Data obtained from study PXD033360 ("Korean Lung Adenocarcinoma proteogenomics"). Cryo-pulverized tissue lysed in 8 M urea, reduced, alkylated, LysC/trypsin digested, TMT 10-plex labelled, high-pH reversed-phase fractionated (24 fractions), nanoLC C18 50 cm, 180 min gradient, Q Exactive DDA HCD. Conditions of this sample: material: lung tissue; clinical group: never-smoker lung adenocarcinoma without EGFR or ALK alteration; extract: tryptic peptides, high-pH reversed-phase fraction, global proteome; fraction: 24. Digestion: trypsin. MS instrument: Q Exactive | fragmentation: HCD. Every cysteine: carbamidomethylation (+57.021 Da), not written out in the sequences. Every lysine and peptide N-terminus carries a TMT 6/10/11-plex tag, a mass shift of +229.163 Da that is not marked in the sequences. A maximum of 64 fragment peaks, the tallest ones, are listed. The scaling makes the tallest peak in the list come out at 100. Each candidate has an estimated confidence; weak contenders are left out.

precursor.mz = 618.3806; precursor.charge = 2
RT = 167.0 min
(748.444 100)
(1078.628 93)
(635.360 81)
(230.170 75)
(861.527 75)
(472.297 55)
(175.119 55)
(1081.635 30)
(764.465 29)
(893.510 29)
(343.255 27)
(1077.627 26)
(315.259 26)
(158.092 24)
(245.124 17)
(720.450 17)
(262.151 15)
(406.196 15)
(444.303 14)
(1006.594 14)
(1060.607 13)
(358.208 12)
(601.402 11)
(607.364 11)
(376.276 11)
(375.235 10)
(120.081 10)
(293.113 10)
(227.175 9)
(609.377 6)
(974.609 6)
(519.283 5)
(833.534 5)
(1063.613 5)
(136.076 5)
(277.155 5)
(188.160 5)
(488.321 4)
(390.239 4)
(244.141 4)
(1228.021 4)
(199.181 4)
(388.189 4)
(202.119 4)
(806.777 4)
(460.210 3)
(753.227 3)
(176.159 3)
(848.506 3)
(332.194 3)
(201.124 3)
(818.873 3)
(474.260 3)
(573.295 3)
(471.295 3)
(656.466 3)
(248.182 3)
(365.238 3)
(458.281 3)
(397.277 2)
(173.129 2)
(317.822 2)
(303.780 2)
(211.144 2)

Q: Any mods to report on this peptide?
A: No reportable modification.

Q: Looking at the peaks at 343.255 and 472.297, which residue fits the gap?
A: Subtraction gives 129.042, which matches the residue mass of glutamate (E) (129.043).

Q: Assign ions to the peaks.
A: y(1) +R at 175.119, y(2) +S at 262.151, y(3) +L at 375.235, y(4) +L at 488.321, y(5) +L at 601.402, y(6) +Y at 764.465, y(7) +E at 893.510, b(1) +L at 343.255, b(2) +E at 472.297, b(3) +Y at 635.360, b(4) +L at 748.444, b(5) +L at 861.527, b(6) +L at 974.609, y(1)-NH3 at 158.092, y(2)-H2O at 244.141, y(2)-NH3 at 245.124, y(3)-NH3 at 358.208, y(4)-NH3 at 471.295, a(1) at 315.259, a(2) at 444.303, a(3) at 607.364, a(4) at 720.450, a(5) at 833.534, precursor-H2O++ at 609.377, internal LS-CO at 173.129, internal LL-CO at 199.181, internal LS at 201.124, internal LL at 227.175, internal YL at 277.155, internal EY at 293.113, internal EYL-H2O at 388.189, internal YLL at 390.239, internal EYL at 406.196, internal EYLL at 519.283, Y immonium at 136.076, tag ion at 230.170

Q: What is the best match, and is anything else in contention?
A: LEYLLLSR
Est. probability: 99%
Close rivals: n/a

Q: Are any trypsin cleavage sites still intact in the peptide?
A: Zero.

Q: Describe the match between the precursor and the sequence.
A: The theoretical m/z is 618.3817, which gives an error of -1.8 ppm.

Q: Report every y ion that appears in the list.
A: y1, y2, y3, y4, y5, y6 and y7.

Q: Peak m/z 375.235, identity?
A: mz=375.235; ion=y(3); description=the last 3 residues (LSR), charge 1+